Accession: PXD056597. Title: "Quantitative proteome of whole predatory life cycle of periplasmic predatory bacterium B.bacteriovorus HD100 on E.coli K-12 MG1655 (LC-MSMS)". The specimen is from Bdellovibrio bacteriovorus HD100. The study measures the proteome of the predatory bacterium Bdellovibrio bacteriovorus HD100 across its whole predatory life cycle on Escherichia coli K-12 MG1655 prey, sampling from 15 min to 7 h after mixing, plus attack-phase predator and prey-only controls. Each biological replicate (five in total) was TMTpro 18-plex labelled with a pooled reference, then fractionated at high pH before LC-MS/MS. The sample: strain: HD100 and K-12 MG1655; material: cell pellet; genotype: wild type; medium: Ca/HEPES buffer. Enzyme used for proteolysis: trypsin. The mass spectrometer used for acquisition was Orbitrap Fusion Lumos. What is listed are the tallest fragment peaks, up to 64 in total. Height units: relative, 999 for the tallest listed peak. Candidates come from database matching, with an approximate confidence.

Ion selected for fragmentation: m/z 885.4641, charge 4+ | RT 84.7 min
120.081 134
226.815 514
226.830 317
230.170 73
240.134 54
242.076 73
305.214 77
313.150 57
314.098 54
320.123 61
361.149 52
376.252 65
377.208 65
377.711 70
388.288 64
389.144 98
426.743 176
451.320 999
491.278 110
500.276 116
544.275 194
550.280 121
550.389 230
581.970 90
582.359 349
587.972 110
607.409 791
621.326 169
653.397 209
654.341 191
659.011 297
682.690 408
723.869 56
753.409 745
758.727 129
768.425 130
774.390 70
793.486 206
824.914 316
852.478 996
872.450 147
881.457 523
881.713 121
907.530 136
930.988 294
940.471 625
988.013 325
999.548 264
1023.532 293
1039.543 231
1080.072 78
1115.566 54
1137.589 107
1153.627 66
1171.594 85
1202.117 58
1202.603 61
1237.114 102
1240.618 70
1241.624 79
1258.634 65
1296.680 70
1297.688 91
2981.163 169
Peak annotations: y1 = 451.32, y2 = 550.39, y3 = 607.41, y4 = 793.49, y5 = 907.53, b9^2 = 723.87, b10^2 = 774.39, b11^2 = 824.91, b11^3 = 550.28, b12^2 = 881.46, b12^3 = 587.97, b13^2 = 930.99, b14^2 = 988.01, b14^3 = 659.01, b15^2 = 1023.53, b15^3 = 682.69, b16^2 = 1080.07, b17^2 = 1137.59, b17^3 = 758.73, b18^2 = 1202.12, b12-H2O^2 = 872.45, b19-NH3^2 = 1237.11, immonium F = 120.08, intact tag = 305.21
Top candidate: (tmtpro)-TFEERDHINTTIVNAIDESAANWGVK(tmtpro)
How sure: high, 99%
Chemical formula: C143[13C]14H246N38[15N]4O50
Calculated mass: 3537.8349 Da
Matched intensity: 46%
Cleavages seen: 15 of 25
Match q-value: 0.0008
Measured neutral mass: 3537.827 Da
Order not shown by the fragments: T1-N9, S19-A21